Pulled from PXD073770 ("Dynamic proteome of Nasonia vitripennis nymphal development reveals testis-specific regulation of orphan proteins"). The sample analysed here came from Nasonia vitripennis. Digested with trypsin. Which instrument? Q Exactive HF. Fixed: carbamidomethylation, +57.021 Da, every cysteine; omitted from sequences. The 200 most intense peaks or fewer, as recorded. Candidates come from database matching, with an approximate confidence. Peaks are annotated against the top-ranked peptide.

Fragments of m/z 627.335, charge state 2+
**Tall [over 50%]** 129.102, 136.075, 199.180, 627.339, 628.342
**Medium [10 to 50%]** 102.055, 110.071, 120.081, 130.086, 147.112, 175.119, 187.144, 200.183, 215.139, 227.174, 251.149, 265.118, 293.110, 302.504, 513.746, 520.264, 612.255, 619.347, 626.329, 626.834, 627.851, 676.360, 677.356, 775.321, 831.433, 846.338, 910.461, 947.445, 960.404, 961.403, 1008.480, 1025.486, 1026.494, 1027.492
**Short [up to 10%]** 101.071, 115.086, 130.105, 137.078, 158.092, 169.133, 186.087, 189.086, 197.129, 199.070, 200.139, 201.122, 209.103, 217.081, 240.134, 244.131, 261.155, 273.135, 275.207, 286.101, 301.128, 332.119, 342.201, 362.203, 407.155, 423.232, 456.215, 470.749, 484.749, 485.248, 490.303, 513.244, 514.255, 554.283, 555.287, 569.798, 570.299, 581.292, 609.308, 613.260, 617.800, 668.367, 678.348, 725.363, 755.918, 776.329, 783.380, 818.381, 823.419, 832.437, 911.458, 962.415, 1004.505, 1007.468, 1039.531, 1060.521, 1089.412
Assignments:
110.071,immonium H
129.102,y1-H2O
130.086,y1-NH3
130.105,y1-H2O M+1
136.075,immonium Y
137.078,immonium Y M+1
147.112,y1
187.144,a2
197.129,b2-H2O
215.139,b2
244.131,y2-H2O
423.232,b4
456.215,y4
484.749,y8^2
485.248,int. LAHY
520.264,y9^2
554.283,b10^2
555.287,y5
668.367,y6
831.433,y7
832.437,y7 M+1
1039.531,y9
Best candidate: TLAHYLVGHDK (prob. 99%)
Modifications: none
Chemical formula: C57H88N16O16
Calculated monoisotopic mass: 1252.6564 Da
Bond coverage: 7 of 10
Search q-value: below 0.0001
Protein: Uncharacterized protein (107980454, A0A7M7QVB9)
Order not shown by the fragments: T1-L2, G8-D10